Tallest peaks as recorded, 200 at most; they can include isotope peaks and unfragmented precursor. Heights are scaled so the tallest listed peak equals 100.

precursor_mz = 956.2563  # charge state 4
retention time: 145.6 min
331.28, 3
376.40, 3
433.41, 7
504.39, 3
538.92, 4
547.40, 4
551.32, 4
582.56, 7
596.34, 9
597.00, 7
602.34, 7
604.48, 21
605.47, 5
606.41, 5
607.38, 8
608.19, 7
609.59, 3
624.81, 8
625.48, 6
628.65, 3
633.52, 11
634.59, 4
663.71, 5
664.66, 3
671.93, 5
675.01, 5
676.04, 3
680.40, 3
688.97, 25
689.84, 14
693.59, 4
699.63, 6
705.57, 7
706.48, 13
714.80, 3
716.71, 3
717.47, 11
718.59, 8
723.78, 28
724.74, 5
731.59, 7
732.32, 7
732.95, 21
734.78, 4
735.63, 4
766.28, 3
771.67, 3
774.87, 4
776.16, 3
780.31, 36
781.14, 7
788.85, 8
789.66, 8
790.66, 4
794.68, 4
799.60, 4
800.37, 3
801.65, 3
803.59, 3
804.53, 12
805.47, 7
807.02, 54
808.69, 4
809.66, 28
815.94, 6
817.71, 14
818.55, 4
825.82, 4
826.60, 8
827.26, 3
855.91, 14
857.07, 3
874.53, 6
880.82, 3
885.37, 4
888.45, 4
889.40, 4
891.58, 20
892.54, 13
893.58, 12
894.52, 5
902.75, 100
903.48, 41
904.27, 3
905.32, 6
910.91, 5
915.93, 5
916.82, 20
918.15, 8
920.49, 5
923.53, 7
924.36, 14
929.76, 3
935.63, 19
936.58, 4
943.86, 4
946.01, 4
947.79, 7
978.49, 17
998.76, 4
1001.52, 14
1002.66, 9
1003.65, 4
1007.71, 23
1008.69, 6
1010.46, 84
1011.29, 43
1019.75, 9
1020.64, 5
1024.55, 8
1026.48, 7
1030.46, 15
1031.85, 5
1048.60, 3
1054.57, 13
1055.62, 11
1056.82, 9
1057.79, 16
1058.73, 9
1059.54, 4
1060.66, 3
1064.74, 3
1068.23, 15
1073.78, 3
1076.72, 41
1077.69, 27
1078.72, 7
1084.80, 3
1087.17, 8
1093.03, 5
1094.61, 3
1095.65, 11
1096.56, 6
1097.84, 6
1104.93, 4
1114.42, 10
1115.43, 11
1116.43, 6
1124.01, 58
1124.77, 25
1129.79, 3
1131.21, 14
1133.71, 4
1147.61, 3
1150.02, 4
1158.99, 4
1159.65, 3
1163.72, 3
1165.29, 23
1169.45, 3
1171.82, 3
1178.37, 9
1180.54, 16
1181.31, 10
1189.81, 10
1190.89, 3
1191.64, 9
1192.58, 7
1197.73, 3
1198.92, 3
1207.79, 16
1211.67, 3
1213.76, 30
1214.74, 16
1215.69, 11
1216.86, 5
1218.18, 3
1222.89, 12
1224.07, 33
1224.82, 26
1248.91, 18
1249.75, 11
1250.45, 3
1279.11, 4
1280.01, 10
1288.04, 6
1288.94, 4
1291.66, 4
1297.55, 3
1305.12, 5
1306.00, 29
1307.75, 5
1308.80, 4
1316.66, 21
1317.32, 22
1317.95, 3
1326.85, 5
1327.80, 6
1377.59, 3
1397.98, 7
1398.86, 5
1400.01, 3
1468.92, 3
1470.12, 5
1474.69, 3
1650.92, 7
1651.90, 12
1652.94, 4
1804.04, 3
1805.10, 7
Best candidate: (+229.16)-TPSSEC(+57.02)YHGQSLGK(+42.01)PLVLQAALHGQSSIGNGK(+229.16) (strong)
Explained intensity: 35%
Labelled peaks:
376.40	y_1+ +K(+229.16)
433.41	y_2+ +G
547.40	y_3+ +N
604.48	y_4+ +G
717.47	y_5+ +I
804.53	y_6+ +S
891.58	y_7+ +S
1019.75	y_8+ +Q
1076.72	y_9+ +G
1213.76	y_10+ +H
607.38	y_10++
1326.85	y_11+ +L
1468.92	y_13+ +AA
1010.46	y_18++
1124.01	y_20++ +GK(+42.01)
1180.54	y_21++ +L
1224.07	y_22++ +S
1316.66	y_24++ +GQ
331.28	b_1+ +(+229.16)-T
602.34	b_4+ +PSS
1054.57	b_7+ +EC(+57.02)Y
1191.64	b_8+ +H
596.34	b_8++
688.97	b_10++ +GQ
817.71	b_13++ +SLG
1804.04	b_14+ +K(+42.01)
902.75	b_14++
1007.71	b_16++ +PL
1248.91	b_21++
605.47	y_4+ M+1
805.47	y_6+ M+1
892.54	y_7+ M+1
1020.64	y_8+ M+1
1055.62	b_7+ M+1
1077.69	y_9+ M+1
1192.58	b_8+ M+1
1214.74	y_10+ M+1

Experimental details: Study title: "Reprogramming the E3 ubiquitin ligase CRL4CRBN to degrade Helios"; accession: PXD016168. The sample originates from Homo sapiens. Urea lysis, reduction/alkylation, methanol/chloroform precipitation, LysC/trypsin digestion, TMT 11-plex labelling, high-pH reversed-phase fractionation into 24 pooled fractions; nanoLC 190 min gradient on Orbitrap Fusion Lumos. Recorded for this sample: run type: fraction series; strain: Jurkat; material: cells; health: T-cell acute lymphoblastic leukemia cell line; time: 4 hours; tmt channels: vehicle (DMSO) x3, ALV1 1 µM, ALV2 1 µM; fraction: 18. Proteins were cut into peptides with trypsin. MS/MS on Orbitrap Fusion Lumos, fragmentation by CID. Fragment masses are of low resolution, good to about 0.5 m/z.